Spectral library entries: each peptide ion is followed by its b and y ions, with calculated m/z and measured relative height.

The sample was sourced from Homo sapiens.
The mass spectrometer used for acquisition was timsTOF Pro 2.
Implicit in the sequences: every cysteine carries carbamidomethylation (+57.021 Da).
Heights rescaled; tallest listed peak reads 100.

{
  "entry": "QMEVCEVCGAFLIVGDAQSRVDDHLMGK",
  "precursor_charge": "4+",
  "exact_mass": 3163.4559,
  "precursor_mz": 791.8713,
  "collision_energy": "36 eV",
  "mz": [260.1064, 335.1747, 389.1489, 448.2588, 488.2173, 585.3177, 643.3195, 648.2480, 700.3447, 736.3516, 764.8622, 777.2906, 814.3965, 815.3716, 870.9385, 876.3590, 914.4400, 927.4805, 1001.0148, 1036.3896, 1036.5333, 1065.0441, 1070.5411, 1093.4111, 1145.0593, 1157.5731, 1164.4482, 1194.5936, 1311.5166, 1424.6007],
  "intensity": [33, 31, 26, 34, 16, 34, 39, 14, 22, 37, 59, 30, 100, 41, 69, 33, 21, 26, 43, 23, 23, 45, 9, 12, 27, 4, 23, 13, 13, 18],
  "assignment": ["b2+", "y3+", "b3+", "y4+", "b4+", "y5+", "y11++", "b5+", "y6+", "y13++", "y14++", "b6+", "y15++", "y7+", "y16++", "b7+", "y8+", "y17++", "y18++", "b8+", "y19++", "y20++", "y9+", "b9+", "y21++", "y10+", "b10+", "y22++", "b11+", "b12+"]
}

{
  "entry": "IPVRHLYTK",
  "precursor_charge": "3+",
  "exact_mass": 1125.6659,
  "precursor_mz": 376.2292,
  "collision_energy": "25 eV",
  "mz": [248.1605, 302.1899, 331.1870, 409.2376, 411.2238, 440.2636, 458.7718, 507.2982, 524.3079, 603.3726, 661.3668, 817.4679, 916.5363],
  "intensity": [65, 36, 49, 56, 53, 42, 42, 100, 34, 100, 26, 35, 24],
  "assignment": ["y2+", "b5++", "y5++", "y6++", "y3+", "b7++", "y7++", "y8++", "y4+", "b5+", "y5+", "y6+", "y7+"]
}

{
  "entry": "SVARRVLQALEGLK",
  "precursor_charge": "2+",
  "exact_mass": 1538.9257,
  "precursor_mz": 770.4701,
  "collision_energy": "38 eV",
  "mz": [317.2183, 414.2459, 446.2609, 559.3450, 570.3470, 630.3821, 669.4155, 758.4407, 910.5581, 970.5931, 981.5952, 1223.7219, 1280.7433],
  "intensity": [66, 58, 79, 100, 33, 76, 73, 52, 36, 77, 28, 20, 41],
  "assignment": ["y3+", "b4+", "y4+", "y5+", "b5+", "y6+", "b6+", "y7+", "b8+", "y9+", "b9+", "b11+", "b12+"]
}

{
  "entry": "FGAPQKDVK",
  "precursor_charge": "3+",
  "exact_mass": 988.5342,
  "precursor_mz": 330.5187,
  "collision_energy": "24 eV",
  "mz": [357.7109, 361.2082, 489.3031, 617.3617, 714.4145],
  "intensity": [100, 57, 62, 87, 63],
  "assignment": ["y6++", "y3+", "y4+", "y5+", "y6+"]
}

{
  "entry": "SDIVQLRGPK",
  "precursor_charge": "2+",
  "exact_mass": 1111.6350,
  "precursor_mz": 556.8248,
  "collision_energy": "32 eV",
  "mz": [203.0663, 301.1870, 316.1503, 415.2187, 457.2881, 543.2773, 570.3722, 656.3614, 698.4308, 797.4992, 812.4625, 869.4839, 910.5833],
  "intensity": [51, 46, 56, 35, 39, 38, 33, 33, 91, 100, 46, 25, 20],
  "assignment": ["b2+", "y3+", "b3+", "b4+", "y4+", "b5+", "y5+", "b6+", "y6+", "y7+", "b7+", "b8+", "y8+"]
}

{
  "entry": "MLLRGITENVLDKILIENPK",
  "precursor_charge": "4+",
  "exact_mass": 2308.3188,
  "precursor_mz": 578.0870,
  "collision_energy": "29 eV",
  "mz": [357.2133, 358.2085, 358.2159, 413.7553, 477.8028, 487.2511, 514.7815, 535.3162, 591.8583, 600.3351, 641.3925, 684.4225, 698.4139, 713.4192, 762.9352, 798.9608, 813.4590, 826.5033, 898.5118, 914.5128, 1028.5558, 1069.6252],
  "intensity": [41, 69, 51, 50, 72, 43, 64, 62, 76, 55, 57, 39, 46, 64, 6, 46, 100, 56, 39, 29, 21, 12],
  "assignment": ["y6++", "y3+", "b3+", "y7++", "y8++", "y4+", "b9++", "y9++", "y10++", "y5+", "y11++", "b6+", "y12++", "y6+", "y13++", "b14++", "y14++", "y7+", "y16++", "b8+", "b9+", "y9+"]
}

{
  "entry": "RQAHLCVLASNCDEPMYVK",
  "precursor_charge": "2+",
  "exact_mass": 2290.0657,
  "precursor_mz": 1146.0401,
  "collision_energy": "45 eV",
  "mz": [409.2445, 637.3378, 766.3777, 766.3804, 1041.4380, 1242.5129],
  "intensity": [100, 59, 44, 80, 39, 30],
  "assignment": ["y3+", "y5+", "b6+", "y6+", "y8+", "y10+"]
}

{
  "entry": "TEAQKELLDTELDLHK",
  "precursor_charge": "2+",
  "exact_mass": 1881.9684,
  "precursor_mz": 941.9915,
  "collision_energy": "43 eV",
  "mz": [397.2558, 430.1932, 558.2882, 625.3668, 687.3308, 800.4149, 855.4570, 913.4989, 970.4840, 1028.5259, 1129.5735, 1258.6161],
  "intensity": [88, 50, 100, 37, 91, 90, 39, 7, 32, 42, 80, 19],
  "assignment": ["y3+", "b4+", "b5+", "y5+", "b6+", "b7+", "y7+", "b8+", "y8+", "b9+", "b10+", "b11+"]
}

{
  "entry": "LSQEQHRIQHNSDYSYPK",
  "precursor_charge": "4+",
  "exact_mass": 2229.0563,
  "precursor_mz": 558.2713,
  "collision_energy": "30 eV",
  "mz": [407.2289, 555.7462, 586.2831, 629.3260, 657.3243, 754.3680, 772.3512, 787.3770, 822.8975, 859.3832, 879.4431, 973.4261, 1110.4851],
  "intensity": [100, 68, 97, 81, 59, 61, 31, 64, 94, 36, 55, 71, 29],
  "assignment": ["y3+", "y9++", "b5+", "b10++", "y5+", "y12++", "y6+", "b13++", "y13++", "y7+", "b7+", "y8+", "y9+"]
}

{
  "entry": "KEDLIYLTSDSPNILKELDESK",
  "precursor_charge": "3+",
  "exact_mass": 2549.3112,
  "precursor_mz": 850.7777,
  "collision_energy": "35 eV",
  "mz": [363.1874, 486.2558, 599.3399, 643.3535, 686.8696, 762.4033, 787.8990, 795.4065, 838.4229, 848.4360, 851.9485, 875.4873, 894.9649, 976.4966, 976.5350, 1033.0386, 1037.0593, 1089.5807, 1094.5729, 1159.0941, 1178.5940, 1211.6154, 1285.6998],
  "intensity": [65, 100, 56, 60, 40, 65, 84, 69, 59, 45, 50, 26, 61, 57, 25, 85, 89, 78, 48, 43, 47, 21, 77],
  "assignment": ["y3+", "b4+", "b5+", "y11++", "y12++", "b6+", "y14++", "b14++", "y15++", "y7+", "b15++", "b7+", "y16++", "y17++", "b8+", "y18++", "b18++", "y19++", "b19++", "b20++", "b10+", "y21++", "y11+"]
}

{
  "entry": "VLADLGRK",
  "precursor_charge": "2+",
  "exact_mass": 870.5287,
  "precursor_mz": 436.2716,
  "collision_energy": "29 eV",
  "mz": [360.2354, 473.3195, 588.3464, 659.3835, 725.4305, 772.4676],
  "intensity": [60, 73, 82, 100, 51, 54],
  "assignment": ["y3+", "y4+", "y5+", "y6+", "b7+", "y7+"]
}